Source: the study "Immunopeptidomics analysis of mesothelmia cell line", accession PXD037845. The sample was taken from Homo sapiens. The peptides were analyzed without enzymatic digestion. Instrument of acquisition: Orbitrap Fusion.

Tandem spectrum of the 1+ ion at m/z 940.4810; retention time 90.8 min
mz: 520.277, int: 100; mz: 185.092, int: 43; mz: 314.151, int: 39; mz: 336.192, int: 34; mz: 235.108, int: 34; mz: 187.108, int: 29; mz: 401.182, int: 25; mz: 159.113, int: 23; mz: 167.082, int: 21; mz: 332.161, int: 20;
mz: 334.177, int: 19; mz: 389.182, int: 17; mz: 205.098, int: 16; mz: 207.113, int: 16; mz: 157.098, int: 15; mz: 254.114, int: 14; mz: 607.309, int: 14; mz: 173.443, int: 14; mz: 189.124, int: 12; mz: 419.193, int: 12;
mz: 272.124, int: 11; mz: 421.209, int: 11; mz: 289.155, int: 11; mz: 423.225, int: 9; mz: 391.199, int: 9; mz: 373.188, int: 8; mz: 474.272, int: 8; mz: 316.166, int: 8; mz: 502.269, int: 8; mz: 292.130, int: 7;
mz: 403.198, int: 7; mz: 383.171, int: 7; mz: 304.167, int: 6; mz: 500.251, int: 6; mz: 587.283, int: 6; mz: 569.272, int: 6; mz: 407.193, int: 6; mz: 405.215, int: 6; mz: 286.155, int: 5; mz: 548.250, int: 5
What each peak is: 189.124 = y2, 336.192 = y3, 423.225 = y4, 520.277 = y5, 607.309 = y6, 187.108 = b2, 334.177 = b3, 421.209 = b4, 405.215 = y4-H2O, 502.269 = y5-H2O, 403.198 = b4-H2O, 500.251 = b5-H2O, 587.283 = b6-H2O, 159.113 = a2, 157.098 = int. SP-CO, 167.082 = int. SP-H2O, 185.092 = int. SP, 205.098 = int. FG, 207.113 = int. FS-CO, 235.108 = int. FS, 254.114 = int. SPS-H2O, 272.124 = int. SPS, 292.130 = int. SFG, 314.151 = int. FSP-H2O, 332.161 = int. FSP, 389.182 = int. PSFG, 419.193 = int. FSPS
Proposed sequence: SVFSPSFGL - very high
Elemental formula: C45H65N9O13; Error: +3.8 ppm; Matched intensity: 82%; Cleavages seen: 6 of 8; Species: Homo sapiens; Observed mass: 939.474 Da; Order taken from the database: S1-V2, G8-L9